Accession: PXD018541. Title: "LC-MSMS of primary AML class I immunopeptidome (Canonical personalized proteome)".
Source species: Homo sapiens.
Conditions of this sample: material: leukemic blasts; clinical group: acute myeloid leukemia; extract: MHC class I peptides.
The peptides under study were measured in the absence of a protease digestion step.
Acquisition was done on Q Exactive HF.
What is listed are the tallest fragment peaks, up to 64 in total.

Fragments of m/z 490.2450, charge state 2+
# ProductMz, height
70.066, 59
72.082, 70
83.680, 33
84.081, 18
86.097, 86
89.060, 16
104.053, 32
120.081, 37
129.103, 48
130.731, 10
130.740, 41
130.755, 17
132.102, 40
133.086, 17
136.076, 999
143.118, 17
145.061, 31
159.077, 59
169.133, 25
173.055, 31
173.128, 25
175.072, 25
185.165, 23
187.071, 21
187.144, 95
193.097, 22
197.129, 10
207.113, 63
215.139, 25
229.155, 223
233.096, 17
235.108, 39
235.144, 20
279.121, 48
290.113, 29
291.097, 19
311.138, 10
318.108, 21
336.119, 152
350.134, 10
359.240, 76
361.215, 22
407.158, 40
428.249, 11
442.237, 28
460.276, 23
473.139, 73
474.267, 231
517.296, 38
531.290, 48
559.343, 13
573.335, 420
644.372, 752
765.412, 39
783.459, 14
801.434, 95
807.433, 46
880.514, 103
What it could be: {"DGYAVDRAI": "confident"}
Calculated mass: 978.4771 Da
Precursor error: -1.6 ppm
Matched intensity: 67%
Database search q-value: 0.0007
Protein match: Heterogeneous nuclear ribonucleoprotein L (HNRNPL, P14866)
Protein's organism: Homo sapiens
Neutral mass: 978.475 Da
Explained peaks:
* 132.10 = y1
* 359.24 = y3
* 474.27 = y4
* 573.34 = y5
* 644.37 = y6
* 807.43 = y7
* 173.06 = b2
* 336.12 = b3
* 407.16 = b4
* 318.11 = b3-H2O
* 145.06 = a2
* 207.11 = int YA-CO
* 235.11 = int YA
* 72.08 = imm V
* 86.10 = imm L/I
* 136.08 = imm Y